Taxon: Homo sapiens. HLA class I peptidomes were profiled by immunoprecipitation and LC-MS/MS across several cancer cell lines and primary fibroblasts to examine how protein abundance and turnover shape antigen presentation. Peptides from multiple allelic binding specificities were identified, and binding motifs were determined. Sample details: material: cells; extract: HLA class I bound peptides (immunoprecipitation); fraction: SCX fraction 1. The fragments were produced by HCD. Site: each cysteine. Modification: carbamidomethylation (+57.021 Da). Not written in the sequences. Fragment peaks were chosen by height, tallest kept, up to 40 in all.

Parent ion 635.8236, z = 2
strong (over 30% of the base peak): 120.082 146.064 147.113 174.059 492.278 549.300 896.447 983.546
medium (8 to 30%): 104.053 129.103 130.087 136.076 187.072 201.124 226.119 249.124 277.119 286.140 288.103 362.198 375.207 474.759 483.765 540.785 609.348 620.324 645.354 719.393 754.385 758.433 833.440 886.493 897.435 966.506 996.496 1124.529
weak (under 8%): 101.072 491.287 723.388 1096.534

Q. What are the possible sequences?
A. {"[Acetyl]-MNPQIRNPMK": "confident"}

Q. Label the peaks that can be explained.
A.
| m/z | ion |
|---|---|
| 101.072 | imm. Q |
| 104.053 | imm. M |
| 129.103 | y1-H2O |
| 130.087 | y1-NH3 |
| 146.064 | a1 |
| 147.113 | y1 |
| 174.059 | b1 |
| 226.119 | internal PQ |
| 288.103 | b2 |
| 375.207 | y3 |
| 483.765 | y8-NH3^2 |
| 492.278 | y8^2 |
| 540.785 | y9-NH3^2 |
| 549.300 | y9^2 |
| 609.348 | internal PQIRN |
| 645.354 | y5 |
| 758.433 | y6 |
| 886.493 | y7 |
| 896.447 | b7 |
| 966.506 | y8-NH3 |
| 983.546 | y8 |
| 1124.529 | b9 |

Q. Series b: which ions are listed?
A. b1, b2, b7 and b9.